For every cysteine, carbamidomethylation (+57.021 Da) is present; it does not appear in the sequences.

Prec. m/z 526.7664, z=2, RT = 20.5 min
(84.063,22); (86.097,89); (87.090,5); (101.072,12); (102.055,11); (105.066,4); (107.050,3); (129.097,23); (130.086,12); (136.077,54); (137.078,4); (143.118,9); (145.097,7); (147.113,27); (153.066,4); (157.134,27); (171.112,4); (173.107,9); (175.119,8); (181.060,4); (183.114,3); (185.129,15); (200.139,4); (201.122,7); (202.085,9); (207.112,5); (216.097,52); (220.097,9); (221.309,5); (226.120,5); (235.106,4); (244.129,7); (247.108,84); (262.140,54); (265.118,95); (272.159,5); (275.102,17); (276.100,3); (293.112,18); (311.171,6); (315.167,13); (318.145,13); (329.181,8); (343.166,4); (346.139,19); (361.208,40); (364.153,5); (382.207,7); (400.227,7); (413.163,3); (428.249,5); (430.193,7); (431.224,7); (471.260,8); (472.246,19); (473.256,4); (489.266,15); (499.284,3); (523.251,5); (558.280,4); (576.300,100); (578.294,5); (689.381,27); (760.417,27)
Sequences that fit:
1. EYALSQVDK - almost certain
Formula: C46H73N11O17
Monoisotopic mass: 1051.5186 Da
Precursor mass error: -0.3 ppm
Intensity explained: 74%
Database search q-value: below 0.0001
Measured neutral mass: 1051.518 Da
Residues the ladder does not order: E1-Y2
Assignments: 86.097: imm(L/I), 101.072: imm(Q), 102.055: a1, 130.086: y1-NH3, 136.077: imm(Y), 147.113: y1, 157.134: AL-CO internal, 183.114: LS-H2O internal, 185.129: AL internal, 201.122: LS internal, 207.112: YA-CO internal, 216.097: SQ internal, 235.106: YA internal, 244.129: y2-H2O, 262.140: y2, 265.118: a2, 272.159: ALS internal, 275.102: b2-H2O, 293.112: b2, 311.171: LSQ-H2O internal, 315.167: SQV internal, 329.181: LSQ internal, 346.139: b3-H2O, 361.208: y3, 364.153: b3, 428.249: LSQV internal, 430.193: SQVD internal, 471.260: y4-H2O, 472.246: y4-NH3, 489.266: y4, 576.300: y5, 689.381: y6, 760.417: y7

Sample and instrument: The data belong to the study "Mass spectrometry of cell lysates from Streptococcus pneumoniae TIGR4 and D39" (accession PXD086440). Species listed for the study: Streptococcus pneumoniae TIGR4 and Streptococcus pneumoniae D39. Recorded for this sample: strain: TIGR4; genotype: wild type; material: cell lysate; extract: size-exclusion fractions 4-5, >10 kDa, SDS-PAGE band. Digestion protease: trypsin. Acquisition instrument: Q Exactive HF.